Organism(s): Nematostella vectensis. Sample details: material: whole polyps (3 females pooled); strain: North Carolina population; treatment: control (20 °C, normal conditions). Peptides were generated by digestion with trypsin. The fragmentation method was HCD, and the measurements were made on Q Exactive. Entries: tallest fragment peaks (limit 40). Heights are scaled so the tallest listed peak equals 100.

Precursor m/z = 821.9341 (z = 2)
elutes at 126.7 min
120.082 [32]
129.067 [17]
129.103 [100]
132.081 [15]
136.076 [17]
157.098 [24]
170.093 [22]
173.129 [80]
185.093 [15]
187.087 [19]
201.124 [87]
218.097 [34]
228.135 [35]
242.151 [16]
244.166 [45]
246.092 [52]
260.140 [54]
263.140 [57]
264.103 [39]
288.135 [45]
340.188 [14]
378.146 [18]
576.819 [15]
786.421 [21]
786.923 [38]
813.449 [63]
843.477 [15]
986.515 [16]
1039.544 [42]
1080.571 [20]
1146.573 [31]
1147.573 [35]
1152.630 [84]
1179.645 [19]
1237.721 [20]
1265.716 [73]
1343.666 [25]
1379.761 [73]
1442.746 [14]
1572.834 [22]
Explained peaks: 264.103 = y3+, 378.146 = y4+, 986.515 = y9+, 1343.666 = y12+, 1442.746 = y13+, 201.124 = b2+, 813.449 = b7+, 1039.544 = b9+, 1152.630 = b10+, 576.819 = b10++, 1265.716 = b11+, 1379.761 = b12+, 246.092 = y3-H2O+, 173.129 = a2+, 1237.721 = a11+, 228.135 = IN internal, 340.188 = PEI internal
Peptide matches:
#1 SLVDELRPEIINMGG: confident
Theoretical neutral mass: 1641.8396 Da
Precursor mass error: +8.5 ppm
Explained intensity: 51%
Neutral mass: 1641.854 Da
Order taken from the database: S1-L2, D4-L6, P8-E9, M13-G15